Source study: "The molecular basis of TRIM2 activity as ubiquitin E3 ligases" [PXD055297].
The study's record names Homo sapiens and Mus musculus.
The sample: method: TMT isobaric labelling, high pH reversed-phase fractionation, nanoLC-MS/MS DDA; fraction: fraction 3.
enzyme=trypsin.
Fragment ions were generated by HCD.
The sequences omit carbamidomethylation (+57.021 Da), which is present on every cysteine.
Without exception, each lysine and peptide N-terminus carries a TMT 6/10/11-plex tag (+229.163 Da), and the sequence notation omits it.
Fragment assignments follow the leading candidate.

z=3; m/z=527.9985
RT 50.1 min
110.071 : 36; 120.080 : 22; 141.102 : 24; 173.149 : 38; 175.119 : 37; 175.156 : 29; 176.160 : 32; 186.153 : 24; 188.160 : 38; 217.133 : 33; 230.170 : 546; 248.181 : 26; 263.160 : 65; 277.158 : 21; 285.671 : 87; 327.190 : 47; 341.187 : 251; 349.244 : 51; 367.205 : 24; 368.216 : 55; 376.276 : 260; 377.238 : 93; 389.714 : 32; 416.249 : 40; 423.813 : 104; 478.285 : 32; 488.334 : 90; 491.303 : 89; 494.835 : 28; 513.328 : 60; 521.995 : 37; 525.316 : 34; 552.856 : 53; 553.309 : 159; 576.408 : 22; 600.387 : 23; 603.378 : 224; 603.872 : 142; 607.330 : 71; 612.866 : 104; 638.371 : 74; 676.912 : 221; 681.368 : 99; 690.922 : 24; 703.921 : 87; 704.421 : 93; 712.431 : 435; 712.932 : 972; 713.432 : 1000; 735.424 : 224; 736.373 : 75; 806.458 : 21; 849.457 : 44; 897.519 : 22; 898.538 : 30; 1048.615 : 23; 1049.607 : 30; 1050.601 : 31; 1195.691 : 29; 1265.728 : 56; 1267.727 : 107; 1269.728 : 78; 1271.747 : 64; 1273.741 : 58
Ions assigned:
376.276: y1 +K
423.813: y3++ +LK
488.334: y4++ +E
552.856: y5++ +E
603.378: y6++ +T
377.238: b1 +F
478.285: b2 +T
607.330: b3 +E
736.373: b4 +E
849.457: b5 +L
349.244: a1
521.995: prec-H2O+++
120.080: imm. F
230.170: whole tag
Best match: FTEELKK [confident, 98%]
Formula: C65[13C]12H127N12[15N]3O19
Calculated monoisotopic mass: 1580.9746 Da
Precursor error: -0.6 ppm
Matched intensity: 24%
Cleavages seen: 6 of 6
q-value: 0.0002
Organism: Homo sapiens